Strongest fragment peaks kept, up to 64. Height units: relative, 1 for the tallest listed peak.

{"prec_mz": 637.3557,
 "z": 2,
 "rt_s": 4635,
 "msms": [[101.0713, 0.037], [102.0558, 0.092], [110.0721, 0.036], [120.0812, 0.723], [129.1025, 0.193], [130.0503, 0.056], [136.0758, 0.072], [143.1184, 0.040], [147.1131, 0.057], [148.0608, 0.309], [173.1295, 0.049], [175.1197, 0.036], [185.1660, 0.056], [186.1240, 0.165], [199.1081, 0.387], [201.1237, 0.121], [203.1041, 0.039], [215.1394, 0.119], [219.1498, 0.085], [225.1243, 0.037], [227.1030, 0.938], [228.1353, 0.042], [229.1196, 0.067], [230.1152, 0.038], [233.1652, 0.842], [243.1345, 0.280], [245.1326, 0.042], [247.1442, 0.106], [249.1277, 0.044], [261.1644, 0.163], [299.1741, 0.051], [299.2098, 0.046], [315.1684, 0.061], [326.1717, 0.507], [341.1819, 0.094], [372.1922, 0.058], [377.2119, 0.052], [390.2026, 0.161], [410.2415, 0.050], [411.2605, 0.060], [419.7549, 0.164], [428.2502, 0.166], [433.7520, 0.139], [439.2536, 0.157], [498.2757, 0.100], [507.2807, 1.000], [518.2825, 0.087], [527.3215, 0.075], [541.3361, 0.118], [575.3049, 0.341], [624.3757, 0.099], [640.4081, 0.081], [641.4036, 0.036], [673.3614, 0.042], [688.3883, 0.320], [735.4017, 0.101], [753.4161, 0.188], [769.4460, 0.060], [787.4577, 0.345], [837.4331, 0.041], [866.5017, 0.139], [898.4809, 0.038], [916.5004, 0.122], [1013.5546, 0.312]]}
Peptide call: FIPEVIGKEIE (confident)
Modified residues: none; Monoisotopic mass: 1272.6966 Da; Matched intensity: 59%; Backbone bonds with an ion: 6 of 10; Cleavage: one end was not made by the enzyme; Stretches of unproven order: F1-P3, K8-I10
Annotated peaks: 102.0558 -> immonium E, 120.0812 -> immonium F, 130.0503 -> y1-H2O, 148.0608 -> y1, 186.1240 -> internal GK, 199.1081 -> internal PE-CO, 201.1237 -> internal EV-CO, 227.1030 -> internal PE, 229.1196 -> internal EV, 233.1652 -> a2, 243.1345 -> y2-H2O, 299.2098 -> internal IGK, 315.1684 -> internal GKE, 326.1717 -> internal PEV, 428.2502 -> internal IGKE, 439.2536 -> internal IPEV, 518.2825 -> y4, 575.3049 -> y5, 624.3757 -> internal PEVIGK, 688.3883 -> y6, 769.4460 -> y7-H2O, 787.4577 -> y7, 916.5004 -> y8

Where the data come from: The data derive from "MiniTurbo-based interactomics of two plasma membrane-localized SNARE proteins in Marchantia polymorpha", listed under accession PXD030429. Organism(s): Marchantia polymorpha. Proteins were subjected to digestion with trypsin. The fragmentation method was HCD, and the measurements were made on Q Exactive.